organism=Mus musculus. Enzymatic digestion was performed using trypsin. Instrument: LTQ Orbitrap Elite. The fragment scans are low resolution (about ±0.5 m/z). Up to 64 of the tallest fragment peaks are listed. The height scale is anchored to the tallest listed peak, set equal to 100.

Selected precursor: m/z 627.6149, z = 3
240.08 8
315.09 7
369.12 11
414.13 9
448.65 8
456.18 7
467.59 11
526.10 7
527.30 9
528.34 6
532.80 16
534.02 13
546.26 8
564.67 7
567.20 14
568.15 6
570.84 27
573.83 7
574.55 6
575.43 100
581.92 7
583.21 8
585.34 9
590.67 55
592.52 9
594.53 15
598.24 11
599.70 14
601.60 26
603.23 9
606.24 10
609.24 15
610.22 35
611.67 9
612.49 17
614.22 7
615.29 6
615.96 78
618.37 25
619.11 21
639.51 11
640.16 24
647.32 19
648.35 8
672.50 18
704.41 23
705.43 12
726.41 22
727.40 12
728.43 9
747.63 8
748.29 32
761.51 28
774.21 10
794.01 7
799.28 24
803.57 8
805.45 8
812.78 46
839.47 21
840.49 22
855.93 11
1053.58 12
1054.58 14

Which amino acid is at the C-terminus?
The residue is arginine (R).

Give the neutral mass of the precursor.
Take the m/z, subtract 1.00728, multiply what remains by 3, and you get 1879.823 Da.

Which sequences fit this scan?
EQESEVDMKSATDNAAR (prob. 99%)

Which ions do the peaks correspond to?
546.26 is y5, 647.32 is y6, 805.45 is y8, 467.59 is y9++, 532.80 is y10++, 590.67 is y11++, 640.16 is y12++, 704.41 is y13++, 748.29 is y14++, 812.78 is y15++, 603.23 is b5, 414.13 is y4-NH3, 240.08 is b2-H2O, 369.12 is b3-H2O, 456.18 is b4-H2O, 799.28 is b7-H2O, 648.35 is y6 iso1

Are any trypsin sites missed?
1 missed: after K9.